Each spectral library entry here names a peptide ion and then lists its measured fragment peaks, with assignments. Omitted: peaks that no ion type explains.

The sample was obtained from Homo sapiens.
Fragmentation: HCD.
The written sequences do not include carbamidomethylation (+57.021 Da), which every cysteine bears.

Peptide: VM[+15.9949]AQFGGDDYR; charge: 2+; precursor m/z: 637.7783
175.119 12 y1
183.113 11 b2-CH4SO
247.112 79 b2
254.151 7 b3-CH4SO
318.149 15 b3
338.183 95 y2
446.211 9 b4
453.211 8 y3
593.279 11 b5
682.281 77 y6
829.354 69 y7
957.410 28 y8
1028.446 100 y9
Certainty: secure

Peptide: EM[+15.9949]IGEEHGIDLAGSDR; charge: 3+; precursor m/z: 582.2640
110.071 32 immonium H
175.119 42 y1
213.087 23 b2-CH4SO
259.074 89 b2-H2O
277.085 23 b2
434.199 54 y4
453.173 14 int GEEH
505.236 56 y5
520.759 42 y10++
618.320 52 y6
678.312 51 y13++
733.346 53 y7
734.853 30 y14++
846.431 20 y8
903.452 100 y9
1040.505 14 y10
1109.452 15 b10-H2O
Certainty: secure